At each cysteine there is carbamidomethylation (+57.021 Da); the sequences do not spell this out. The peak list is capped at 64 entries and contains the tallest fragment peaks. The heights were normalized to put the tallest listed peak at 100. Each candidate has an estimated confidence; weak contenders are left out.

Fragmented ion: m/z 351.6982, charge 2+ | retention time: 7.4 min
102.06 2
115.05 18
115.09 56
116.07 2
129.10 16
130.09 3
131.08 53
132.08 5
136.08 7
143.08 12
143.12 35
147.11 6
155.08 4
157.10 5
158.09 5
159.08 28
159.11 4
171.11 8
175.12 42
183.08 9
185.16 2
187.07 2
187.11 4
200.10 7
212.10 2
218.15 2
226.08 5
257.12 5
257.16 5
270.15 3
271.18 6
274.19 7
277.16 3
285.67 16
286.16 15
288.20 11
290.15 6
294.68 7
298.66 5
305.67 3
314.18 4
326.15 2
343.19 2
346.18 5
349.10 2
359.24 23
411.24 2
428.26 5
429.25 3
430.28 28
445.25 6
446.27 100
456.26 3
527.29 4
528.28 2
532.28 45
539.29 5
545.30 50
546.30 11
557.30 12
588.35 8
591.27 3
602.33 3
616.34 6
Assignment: AVSVNGR
Est. probability: 0.60
Could also be: -
Measured neutral mass: 701.382 Da
Matched peaks:
y(1): 175.12
y(3): 346.18
y(4): 445.25
y(5): 532.28
b(2): 171.11
b(6): 528.28
y(1)-NH3: 158.09
a(2): 143.12

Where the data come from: Source organism: Marchantia polymorpha. Experimental condition: run type: fraction series; material: thallus with rhizoids; pooled conditions: Tak-1, Tak-2, Mpfer-1, Mpmri-1; extract: strong cation exchange fractionation; fraction: SCX fraction 5. Cleavage enzyme: trypsin. Which instrument and fragmentation? Q Exactive Plus and HCD.